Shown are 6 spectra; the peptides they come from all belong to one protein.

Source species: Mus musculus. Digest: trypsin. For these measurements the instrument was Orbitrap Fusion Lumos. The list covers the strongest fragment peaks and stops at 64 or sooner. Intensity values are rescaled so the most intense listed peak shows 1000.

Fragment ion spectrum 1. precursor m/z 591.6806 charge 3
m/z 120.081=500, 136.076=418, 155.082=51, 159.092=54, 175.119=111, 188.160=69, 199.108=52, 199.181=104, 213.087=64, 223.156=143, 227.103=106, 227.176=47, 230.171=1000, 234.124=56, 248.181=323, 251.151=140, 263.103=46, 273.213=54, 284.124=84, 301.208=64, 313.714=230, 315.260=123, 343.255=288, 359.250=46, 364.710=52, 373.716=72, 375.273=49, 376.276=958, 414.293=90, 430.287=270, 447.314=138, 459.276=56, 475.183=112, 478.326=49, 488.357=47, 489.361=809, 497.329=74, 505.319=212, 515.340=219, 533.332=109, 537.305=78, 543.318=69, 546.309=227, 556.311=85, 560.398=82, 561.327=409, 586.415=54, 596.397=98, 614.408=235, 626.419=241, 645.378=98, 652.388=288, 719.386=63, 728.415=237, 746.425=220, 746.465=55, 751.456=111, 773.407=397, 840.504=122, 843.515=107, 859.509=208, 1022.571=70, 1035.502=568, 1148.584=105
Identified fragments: 376.276 -> y1+; 505.319 -> y2+; 652.388 -> y3+; 751.456 -> y4+; 546.309 -> b3+; 645.378 -> b4+; 746.425 -> b5+; 859.509 -> b6+; 1022.571 -> b7+; 359.250 -> y1-NH3+; 556.311 -> y7-NH3++; 728.415 -> b5-H2O+; 120.081 -> imm. F; 136.076 -> imm. Y; 230.171 -> whole tag
Candidates: {"(tmt)-TSQVTLYVFEK(tmt)": "near certain"}
Probably co-isolated: (tmt)-ISMPDFDLHLK(tmt) (3+, m/z 592.01): 430.287 -> b2+; 489.361 -> y2+; 561.327 -> b3+; 626.419 -> y3+; 773.407 -> b5+; 1035.502 -> b7+; 1148.584 -> b8+

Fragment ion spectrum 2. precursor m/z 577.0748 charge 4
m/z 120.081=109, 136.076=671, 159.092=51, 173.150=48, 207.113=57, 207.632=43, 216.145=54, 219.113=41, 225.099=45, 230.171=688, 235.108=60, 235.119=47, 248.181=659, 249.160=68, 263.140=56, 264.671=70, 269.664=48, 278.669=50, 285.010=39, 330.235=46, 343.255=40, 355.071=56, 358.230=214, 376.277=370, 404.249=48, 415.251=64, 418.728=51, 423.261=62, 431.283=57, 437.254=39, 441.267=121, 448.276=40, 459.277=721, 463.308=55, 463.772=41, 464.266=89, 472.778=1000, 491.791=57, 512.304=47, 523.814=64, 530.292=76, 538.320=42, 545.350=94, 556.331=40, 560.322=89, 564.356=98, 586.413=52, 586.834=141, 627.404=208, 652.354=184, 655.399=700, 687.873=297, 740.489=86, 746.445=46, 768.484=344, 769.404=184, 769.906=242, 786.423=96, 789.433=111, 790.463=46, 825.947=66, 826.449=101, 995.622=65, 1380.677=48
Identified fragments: 376.277 -> y1+; 564.356 -> y3+; 404.249 -> y5++; 472.778 -> y6++; 530.292 -> y7++; 586.834 -> y8++; 652.354 -> y9++; 687.873 -> y10++; 769.404 -> y11++; 825.947 -> y12++; 358.230 -> b1+; 459.277 -> b2+; 556.331 -> b3+; 655.399 -> b4+; 768.484 -> b5+; 790.463 -> y5-NH3+; 463.772 -> y6-H2O++; 464.266 -> y6-NH3++; 441.267 -> b2-H2O+; 538.320 -> b3-H2O+; 330.235 -> a1+; 431.283 -> a2+; 627.404 -> a4+; 740.489 -> a5+; 207.113 -> YA-CO internal; 225.099 -> HS internal; 235.108 -> YA internal; 136.076 -> imm. Y; 230.171 -> whole tag; 769.906 -> y11++ iso1; 826.449 -> y12++ iso1
Candidates: {"(tmt)-QTPVLYAMLDHSRSTK(tmt)": "near certain"}

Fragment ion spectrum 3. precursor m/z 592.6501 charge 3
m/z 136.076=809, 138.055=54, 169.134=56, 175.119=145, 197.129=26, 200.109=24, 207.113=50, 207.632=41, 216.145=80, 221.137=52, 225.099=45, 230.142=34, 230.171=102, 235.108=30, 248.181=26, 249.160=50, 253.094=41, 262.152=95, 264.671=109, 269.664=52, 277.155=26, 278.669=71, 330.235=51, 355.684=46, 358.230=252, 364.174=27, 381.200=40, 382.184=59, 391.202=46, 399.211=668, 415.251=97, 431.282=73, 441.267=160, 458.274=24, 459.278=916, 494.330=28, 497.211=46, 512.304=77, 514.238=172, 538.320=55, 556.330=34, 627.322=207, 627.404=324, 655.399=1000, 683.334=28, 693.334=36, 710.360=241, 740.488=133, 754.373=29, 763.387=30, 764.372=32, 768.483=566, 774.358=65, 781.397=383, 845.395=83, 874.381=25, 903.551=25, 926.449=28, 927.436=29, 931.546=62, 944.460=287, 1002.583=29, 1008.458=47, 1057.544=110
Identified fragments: 175.119 -> y1+; 262.152 -> y2+; 399.211 -> y3+; 200.109 -> y3++; 514.238 -> y4+; 627.322 -> y5+; 774.358 -> y6+; 845.395 -> y7+; 1008.458 -> y8+; 358.230 -> b1+; 459.278 -> b2+; 556.330 -> b3+; 655.399 -> b4+; 768.483 -> b5+; 931.546 -> b6+; 1002.583 -> b7+; 381.200 -> y3-H2O+; 382.184 -> y3-NH3+; 497.211 -> y4-NH3+; 710.360 -> y6-CH4SO+; 781.397 -> y7-CH4SO+; 944.460 -> y8-CH4SO+; 1057.544 -> y9-CH4SO+; 441.267 -> b2-H2O+; 538.320 -> b3-H2O+; 330.235 -> a1+; 431.282 -> a2+; 627.404 -> a4+; 740.488 -> a5+; 903.551 -> a6+; 169.134 -> PV-CO internal; 197.129 -> PV internal; 207.113 -> YA-CO internal; 225.099 -> HS internal; 235.108 -> YA internal; 249.160 -> LY-CO internal; 253.094 -> DH internal; 277.155 -> LY internal; 136.076 -> imm. Y; 230.171 -> whole tag
Candidates: {"(tmt)-QTPVLYAM(ox)LDHSR": "near certain"}

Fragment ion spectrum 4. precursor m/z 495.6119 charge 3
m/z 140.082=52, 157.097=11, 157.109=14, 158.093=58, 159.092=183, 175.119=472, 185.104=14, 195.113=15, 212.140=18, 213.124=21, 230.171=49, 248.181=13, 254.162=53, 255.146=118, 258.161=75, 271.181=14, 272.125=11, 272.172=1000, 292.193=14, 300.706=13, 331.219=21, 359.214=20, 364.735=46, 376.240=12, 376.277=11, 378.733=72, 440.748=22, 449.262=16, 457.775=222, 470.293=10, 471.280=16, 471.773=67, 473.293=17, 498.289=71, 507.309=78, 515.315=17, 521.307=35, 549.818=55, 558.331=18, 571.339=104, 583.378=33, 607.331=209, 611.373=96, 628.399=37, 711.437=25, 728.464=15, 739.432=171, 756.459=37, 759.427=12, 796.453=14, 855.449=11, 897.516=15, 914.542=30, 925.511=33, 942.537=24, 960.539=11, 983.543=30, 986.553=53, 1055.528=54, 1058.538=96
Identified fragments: 175.119 -> y1+; 272.172 -> y2+; 359.214 -> b1+; 515.315 -> b2+; 258.161 -> b2++; 628.399 -> b3+; 756.459 -> b4+; 378.733 -> b4++; 942.537 -> b5+; 471.773 -> b5++; 521.307 -> b6++; 549.818 -> b7++; 607.331 -> b8++; 157.109 -> y1-H2O+; 158.093 -> y1-NH3+; 254.162 -> y2-H2O+; 255.146 -> y2-NH3+; 498.289 -> b2-NH3+; 611.373 -> b3-NH3+; 739.432 -> b4-NH3+; 925.511 -> b5-NH3+; 331.219 -> a1+; 728.464 -> a4+; 914.542 -> a5+; 157.097 -> VG internal; 272.125 -> VGD internal; 159.092 -> imm. W; 230.171 -> whole tag
Candidates: {"(tmt)-ERIQWVGDPR": "near certain"}

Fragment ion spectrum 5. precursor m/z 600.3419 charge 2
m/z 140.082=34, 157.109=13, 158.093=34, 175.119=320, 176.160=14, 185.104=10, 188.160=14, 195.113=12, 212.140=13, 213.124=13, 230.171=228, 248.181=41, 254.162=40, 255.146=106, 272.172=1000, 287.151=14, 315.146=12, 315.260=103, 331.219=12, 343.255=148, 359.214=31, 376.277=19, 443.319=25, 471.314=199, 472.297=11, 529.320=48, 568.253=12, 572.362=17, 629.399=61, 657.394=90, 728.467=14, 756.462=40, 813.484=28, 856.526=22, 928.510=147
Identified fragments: 175.119 -> y1+; 272.172 -> y2+; 343.255 -> b1+; 471.314 -> b2+; 657.394 -> b3+; 756.462 -> b4+; 813.484 -> b5+; 928.510 -> b6+; 157.109 -> y1-H2O+; 158.093 -> y1-NH3+; 254.162 -> y2-H2O+; 255.146 -> y2-NH3+; 315.260 -> a1+; 443.319 -> a2+; 629.399 -> a3+; 728.467 -> a4+; 287.151 -> QW-CO internal; 315.146 -> QW internal; 230.171 -> whole tag
Candidates: {"(tmt)-IQWVGDPR": "near certain"}

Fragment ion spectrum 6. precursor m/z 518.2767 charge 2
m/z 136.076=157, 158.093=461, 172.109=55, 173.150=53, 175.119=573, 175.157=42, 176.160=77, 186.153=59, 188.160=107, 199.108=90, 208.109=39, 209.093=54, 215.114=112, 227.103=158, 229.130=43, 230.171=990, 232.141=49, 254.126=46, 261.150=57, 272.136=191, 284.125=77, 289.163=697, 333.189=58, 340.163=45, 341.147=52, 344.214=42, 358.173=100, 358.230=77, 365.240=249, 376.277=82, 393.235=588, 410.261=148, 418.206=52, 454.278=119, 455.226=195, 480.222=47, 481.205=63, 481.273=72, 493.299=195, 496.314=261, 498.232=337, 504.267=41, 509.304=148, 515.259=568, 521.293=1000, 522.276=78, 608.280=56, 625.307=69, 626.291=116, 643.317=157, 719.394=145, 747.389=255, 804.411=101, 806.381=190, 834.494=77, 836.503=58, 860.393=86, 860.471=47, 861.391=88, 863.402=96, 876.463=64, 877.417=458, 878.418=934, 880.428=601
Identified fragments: 175.119 -> y1+; 232.141 -> y2+; 289.163 -> y3+; 418.206 -> y4+; 515.259 -> y5+; 643.317 -> y6+; 393.235 -> b1+; 521.293 -> b2+; 747.389 -> b4+; 804.411 -> b5+; 158.093 -> y1-NH3+; 215.114 -> y2-NH3+; 272.136 -> y3-NH3+; 498.232 -> y5-NH3+; 625.307 -> y6-H2O+; 626.291 -> y6-NH3+; 504.267 -> b2-NH3+; 365.240 -> a1+; 493.299 -> a2+; 719.394 -> a4+; 199.108 -> PE-CO internal; 209.093 -> PE-H2O internal; 227.103 -> PE internal; 284.125 -> PEG internal; 341.147 -> PEGG internal; 136.076 -> imm. Y; 230.171 -> whole tag
Candidates: {"(tmt)-YQPEGGR": "near certain"}

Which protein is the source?
Myelin protein P0 (Mpz, P27573).

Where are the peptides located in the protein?
YQPEGGR (68-74), ERIQWVGDPR (97-106), IQWVGDPR (99-106), TSQVTLYVFEK (139-149), QTPVLYAMLDHSR (215-227), QTPVLYAMLDHSRSTK (215-230).

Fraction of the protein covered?
Coverage: 44 of 248 residues, 18%.